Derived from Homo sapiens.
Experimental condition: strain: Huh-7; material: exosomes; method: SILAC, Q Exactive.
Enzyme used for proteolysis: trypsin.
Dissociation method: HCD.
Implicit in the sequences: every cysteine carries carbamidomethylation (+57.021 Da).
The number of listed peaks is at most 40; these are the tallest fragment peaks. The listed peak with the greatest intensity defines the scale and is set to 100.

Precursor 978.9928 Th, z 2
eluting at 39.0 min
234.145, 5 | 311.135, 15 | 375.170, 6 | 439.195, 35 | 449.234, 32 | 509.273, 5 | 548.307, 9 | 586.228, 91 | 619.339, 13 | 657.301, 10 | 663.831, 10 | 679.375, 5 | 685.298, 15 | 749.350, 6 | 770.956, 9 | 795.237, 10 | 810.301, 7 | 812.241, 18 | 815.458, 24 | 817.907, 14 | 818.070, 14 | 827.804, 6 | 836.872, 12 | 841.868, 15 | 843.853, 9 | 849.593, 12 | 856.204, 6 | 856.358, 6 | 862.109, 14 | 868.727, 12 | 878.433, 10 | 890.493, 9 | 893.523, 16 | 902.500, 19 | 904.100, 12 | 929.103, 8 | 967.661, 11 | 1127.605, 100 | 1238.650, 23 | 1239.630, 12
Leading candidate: QAQQM(+15.99)VQPQSPVAVSQSK
P(correct): 0.90
Competing matches: none close
Molecular formula: C81H137N25O29S
Calculated monoisotopic mass: 1955.9735 Da
Bond coverage: 7 of 17
Source protein: Fibronectin (FN1, P02751)
Protein positions: 32-49
Observed mass: 1955.971 Da
Residues the ladder does not order: Q1-Q7, P8-Q9, P11-V12, S15-Q16, S17-K18
Ions assigned:
| m/z | ion |
|---|---|
| 234.145 | y2 |
| 311.135 | b3-NH3 |
| 375.170 | int QM(+15.99)V |
| 439.195 | b4-NH3 |
| 449.234 | y4 |
| 509.273 | int PQSPV |
| 548.307 | y5 |
| 586.228 | b5-NH3 |
| 619.339 | y6 |
| 685.298 | b6-NH3 |
| 815.458 | y8 |
| 902.500 | y9 |
| 1127.605 | y11 |
| 1238.650 | y12-NH3 |